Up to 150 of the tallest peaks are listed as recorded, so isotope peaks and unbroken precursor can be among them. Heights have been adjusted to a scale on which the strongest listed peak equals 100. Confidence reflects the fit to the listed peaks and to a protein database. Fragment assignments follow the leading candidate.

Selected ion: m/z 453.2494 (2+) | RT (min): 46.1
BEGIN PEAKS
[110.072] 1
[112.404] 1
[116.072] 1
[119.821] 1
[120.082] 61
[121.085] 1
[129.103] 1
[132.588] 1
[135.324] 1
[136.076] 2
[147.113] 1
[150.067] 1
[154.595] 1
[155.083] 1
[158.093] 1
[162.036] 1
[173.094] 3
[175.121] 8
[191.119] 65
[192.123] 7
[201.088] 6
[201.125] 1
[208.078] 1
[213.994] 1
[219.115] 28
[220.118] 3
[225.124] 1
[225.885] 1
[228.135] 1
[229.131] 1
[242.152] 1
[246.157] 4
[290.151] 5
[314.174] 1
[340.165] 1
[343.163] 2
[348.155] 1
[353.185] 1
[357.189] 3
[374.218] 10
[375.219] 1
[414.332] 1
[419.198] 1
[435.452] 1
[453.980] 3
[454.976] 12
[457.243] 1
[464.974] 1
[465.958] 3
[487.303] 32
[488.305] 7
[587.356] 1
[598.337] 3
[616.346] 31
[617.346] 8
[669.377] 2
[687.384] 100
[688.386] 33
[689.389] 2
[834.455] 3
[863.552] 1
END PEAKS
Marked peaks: y1 (175.12); y2 (246.16); y3 (374.22); y4 (487.30); y5 (616.35); y6 (687.38); y7 (834.46); b2 (219.12); b3 (290.15); b4 (419.20); y1-NH3 (158.09); y2-NH3 (229.13); y3-NH3 (357.19); y5-H2O (598.34); y6-H2O (669.38); a2 (191.12); AE-CO internal (173.09); AE internal (201.09); IQ internal (242.15); AEI internal (314.17); immonium F (120.08); immonium F M+1 (121.09); a2 M+1 (192.12); b2 M+1 (220.12); y3 M+1 (375.22); y4 M+1 (488.31); y5 M+1 (617.35); y6 M+1 (688.39); y6 M+2 (689.39)
Peptide: AFAEIQAR
How sure: 99%
Mass error: +8.4 ppm
Stretches of unproven order: none

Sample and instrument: The sample material stems from Homo sapiens. Spectra were acquired by HCD fragmentation.